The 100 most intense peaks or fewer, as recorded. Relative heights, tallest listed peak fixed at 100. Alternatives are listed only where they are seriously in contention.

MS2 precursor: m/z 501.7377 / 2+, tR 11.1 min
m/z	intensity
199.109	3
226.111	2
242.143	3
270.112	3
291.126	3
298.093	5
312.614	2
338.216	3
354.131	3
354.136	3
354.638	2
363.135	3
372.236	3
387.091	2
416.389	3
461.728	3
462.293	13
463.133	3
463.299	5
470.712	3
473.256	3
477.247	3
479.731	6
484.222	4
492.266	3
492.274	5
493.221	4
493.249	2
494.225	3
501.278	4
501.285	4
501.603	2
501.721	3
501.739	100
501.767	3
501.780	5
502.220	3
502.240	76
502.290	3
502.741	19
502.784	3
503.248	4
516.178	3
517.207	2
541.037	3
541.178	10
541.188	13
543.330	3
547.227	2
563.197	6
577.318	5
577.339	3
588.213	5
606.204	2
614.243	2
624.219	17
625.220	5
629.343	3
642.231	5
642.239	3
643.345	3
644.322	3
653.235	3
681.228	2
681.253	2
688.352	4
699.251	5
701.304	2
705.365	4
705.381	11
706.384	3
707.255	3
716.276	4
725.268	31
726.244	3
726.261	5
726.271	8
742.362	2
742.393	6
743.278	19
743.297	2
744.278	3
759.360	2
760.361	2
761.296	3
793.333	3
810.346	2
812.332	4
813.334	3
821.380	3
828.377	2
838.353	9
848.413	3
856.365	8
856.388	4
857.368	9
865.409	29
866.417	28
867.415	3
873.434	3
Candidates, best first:
1. HC(+57.02)QDTTIK, probability 0.99
Modifications: carbamidomethylation on C2
Chemical formula: C40H67N13O15S
Calculated mass: 1001.4600 Da
Error: +0.8 ppm
Share of listed intensity explained: 49%
Cleavages seen: 7 of 7
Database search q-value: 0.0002
From protein: Transcription regulator TrmB N-terminal domain-containing protein (NEF87_001274, A0ABY6HQY6)
Taxon: Candidatus Lokiarchaeum
Observed mass: 1001.461 Da
Order not shown by the fragments: none
Peak annotations:
b2 298.093
b5-H2O^2+ 312.614
b6-H2O^2+ 363.135
y4 462.293
y4 M+1 463.299
precursor-NH3^2+ 493.221
precursor^2+ 501.739
b4 541.178
y5 577.318
b5-H2O 624.219
b5-H2O M+1 625.220
b5 642.231
y6-NH3 688.352
y6 705.381
y6 M+1 706.384
b6-H2O 725.268
b6-NH3 726.244
b6-H2O M+1 726.271
b6 743.278
b6 M+1 744.278
b7-H2O 838.353
b7 856.365
y7 865.409
y7 M+1 866.417
y7 M+2 867.415

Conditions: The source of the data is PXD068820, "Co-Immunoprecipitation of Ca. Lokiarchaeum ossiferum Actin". Sample: Candidatus Lokiarchaeum ossiferum. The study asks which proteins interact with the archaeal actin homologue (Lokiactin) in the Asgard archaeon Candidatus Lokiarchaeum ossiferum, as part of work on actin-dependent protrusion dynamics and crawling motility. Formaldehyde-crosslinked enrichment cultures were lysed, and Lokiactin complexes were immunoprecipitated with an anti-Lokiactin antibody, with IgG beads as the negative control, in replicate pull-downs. Proteins were digested with trypsin. Tandem mass spectra were obtained on timsTOF HT.